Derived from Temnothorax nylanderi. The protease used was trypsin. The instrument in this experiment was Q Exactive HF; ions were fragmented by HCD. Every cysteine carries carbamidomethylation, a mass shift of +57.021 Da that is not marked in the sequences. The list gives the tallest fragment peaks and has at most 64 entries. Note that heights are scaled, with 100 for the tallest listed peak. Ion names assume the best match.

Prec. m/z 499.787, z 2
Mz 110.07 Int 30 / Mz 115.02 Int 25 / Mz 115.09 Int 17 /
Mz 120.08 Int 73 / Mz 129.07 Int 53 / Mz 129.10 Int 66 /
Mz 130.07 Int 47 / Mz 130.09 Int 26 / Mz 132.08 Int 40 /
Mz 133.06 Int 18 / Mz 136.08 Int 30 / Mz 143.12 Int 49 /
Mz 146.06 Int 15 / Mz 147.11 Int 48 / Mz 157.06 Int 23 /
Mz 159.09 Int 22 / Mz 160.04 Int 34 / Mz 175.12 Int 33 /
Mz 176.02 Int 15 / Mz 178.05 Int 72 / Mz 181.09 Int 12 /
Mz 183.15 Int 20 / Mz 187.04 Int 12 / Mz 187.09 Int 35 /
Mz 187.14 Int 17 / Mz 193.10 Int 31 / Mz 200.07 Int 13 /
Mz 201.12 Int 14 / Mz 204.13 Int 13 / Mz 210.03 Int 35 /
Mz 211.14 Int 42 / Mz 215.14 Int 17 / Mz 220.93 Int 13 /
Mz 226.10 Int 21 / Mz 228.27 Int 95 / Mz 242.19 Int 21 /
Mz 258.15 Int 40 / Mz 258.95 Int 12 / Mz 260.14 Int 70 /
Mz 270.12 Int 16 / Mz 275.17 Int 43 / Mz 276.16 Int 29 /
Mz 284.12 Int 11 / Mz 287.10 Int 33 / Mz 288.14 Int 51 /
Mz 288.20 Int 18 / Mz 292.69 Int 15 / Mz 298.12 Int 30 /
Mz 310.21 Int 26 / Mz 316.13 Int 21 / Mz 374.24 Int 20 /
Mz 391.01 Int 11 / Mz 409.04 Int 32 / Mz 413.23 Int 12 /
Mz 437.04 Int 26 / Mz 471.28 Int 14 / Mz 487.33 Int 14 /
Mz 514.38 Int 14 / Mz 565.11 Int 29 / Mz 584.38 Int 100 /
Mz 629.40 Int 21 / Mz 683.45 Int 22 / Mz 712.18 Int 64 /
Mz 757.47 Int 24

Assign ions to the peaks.
147.11 is y1 +K, 204.13 is y2 +G, 275.17 is y3 +A, 374.24 is y4 +V, 487.33 is y5 +L, 584.38 is y6 +P, 292.69 is y6++, 683.45 is y7 +V, 316.13 is b2 +EW, 129.10 is y1-H2O, 130.09 is y1-NH3, 258.15 is y3-NH3, 298.12 is b2-H2O, 288.14 is a2, 310.21 is VPL internal, 159.09 is immonium W

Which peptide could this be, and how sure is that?
EWVPLVAGK
Conf.: very strong

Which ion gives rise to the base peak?
m/z 584.38 is identified as y6, representing the last 6 residues (PLVAGK), charge 1+.

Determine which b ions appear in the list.
b2.